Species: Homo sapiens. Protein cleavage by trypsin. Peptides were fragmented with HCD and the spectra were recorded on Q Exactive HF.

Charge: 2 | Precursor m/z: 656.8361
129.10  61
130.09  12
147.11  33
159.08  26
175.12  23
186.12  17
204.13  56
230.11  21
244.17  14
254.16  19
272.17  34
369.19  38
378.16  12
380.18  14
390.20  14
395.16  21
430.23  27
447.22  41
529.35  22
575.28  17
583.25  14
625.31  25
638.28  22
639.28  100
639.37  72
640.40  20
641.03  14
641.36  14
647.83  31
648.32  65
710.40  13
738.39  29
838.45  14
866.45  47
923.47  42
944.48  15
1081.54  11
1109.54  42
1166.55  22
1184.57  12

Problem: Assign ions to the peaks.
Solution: {"129.10": "y1-H2O", "130.09": "y1-NH3", "147.11": "y1", "186.12": "y2-H2O", "204.13": "y2", "254.16": "b2", "369.19": "b3", "390.20": "y3", "447.22": "y4", "575.28": "y5", "625.31": "b5", "647.83": "p-H2O++", "648.32": "p-NH3++", "710.40": "a6", "738.39": "b6", "838.45": "a7", "866.45": "b7", "923.47": "b8", "944.48": "y8", "1081.54": "a9", "1109.54": "b9", "1166.55": "b10"}

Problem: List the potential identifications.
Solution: {"RPDQQLQGE[Carbamidomethyl]GK": 0.90}

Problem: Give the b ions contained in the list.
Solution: b2, b3, b5, b6, b7, b8, b9 and b10.

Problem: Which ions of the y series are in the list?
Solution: y1, y2, y3, y4, y5 and y8.

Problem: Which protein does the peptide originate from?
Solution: SERPINE1 mRNA-binding protein 1 (SERBP1, Q8NC51), residues 112 to 122.

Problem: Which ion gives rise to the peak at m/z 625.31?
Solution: The peak at m/z 625.31 belongs to b5, i.e. the first 5 residues (RPDQQ), charge 1+.